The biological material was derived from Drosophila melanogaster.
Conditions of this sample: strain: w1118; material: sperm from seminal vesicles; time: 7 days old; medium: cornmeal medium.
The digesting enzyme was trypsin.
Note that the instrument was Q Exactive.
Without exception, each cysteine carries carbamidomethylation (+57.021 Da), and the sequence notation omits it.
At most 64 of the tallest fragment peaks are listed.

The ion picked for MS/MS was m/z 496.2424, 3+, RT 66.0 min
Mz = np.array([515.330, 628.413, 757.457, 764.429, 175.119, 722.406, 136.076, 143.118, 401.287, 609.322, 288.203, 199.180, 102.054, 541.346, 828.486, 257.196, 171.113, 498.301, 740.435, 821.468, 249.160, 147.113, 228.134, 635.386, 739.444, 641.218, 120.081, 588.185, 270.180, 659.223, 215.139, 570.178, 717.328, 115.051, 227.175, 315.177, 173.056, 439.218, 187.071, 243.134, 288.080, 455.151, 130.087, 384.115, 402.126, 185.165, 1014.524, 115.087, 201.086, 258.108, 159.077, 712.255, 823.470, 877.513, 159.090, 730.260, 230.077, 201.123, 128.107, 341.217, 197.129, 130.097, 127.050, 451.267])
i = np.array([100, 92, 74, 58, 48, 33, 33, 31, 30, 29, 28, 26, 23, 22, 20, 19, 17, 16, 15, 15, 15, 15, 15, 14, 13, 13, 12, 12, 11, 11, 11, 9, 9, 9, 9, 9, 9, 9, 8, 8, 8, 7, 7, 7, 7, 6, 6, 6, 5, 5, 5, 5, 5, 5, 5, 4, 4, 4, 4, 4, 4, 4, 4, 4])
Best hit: GGDGDADAAELNLLR
Assignment confidence: 0.99
Formula: C60H99N19O25; Bond coverage: 11 of 14
Labelled peaks: 102.054 is E immonium, 115.051 is b2, 159.077 is internal DA-CO, 173.056 is internal GD, 175.119 is y1, 187.071 is internal DA, 199.180 is internal LL-CO, 201.086 is internal AE, 215.139 is internal EL-CO, 227.175 is internal LL, 228.134 is internal LN, 230.077 is b3, 243.134 is internal EL, 258.108 is internal ADA, 288.080 is internal DGD, 288.203 is y2, 341.217 is internal LNL, 384.115 is b5-H2O, 401.287 is y3, 402.126 is b5, 455.151 is b6-H2O, 498.301 is y4-NH3, 515.330 is y4, 570.178 is b7-H2O, 588.185 is b7, 628.413 is y5, 641.218 is b8-H2O, 659.223 is b8, 712.255 is b9-H2O, 730.260 is b9, 739.444 is y6-H2O, 740.435 is y6-NH3, 757.457 is y6, 828.486 is y7
Probably co-isolated: GIVLGLYEK, charge 2, m/z 496.30; its peaks: 147.113 is y1, 171.113 is b2, 270.180 is b3, 439.218 is y3, 609.322 is y5, 722.406 is y6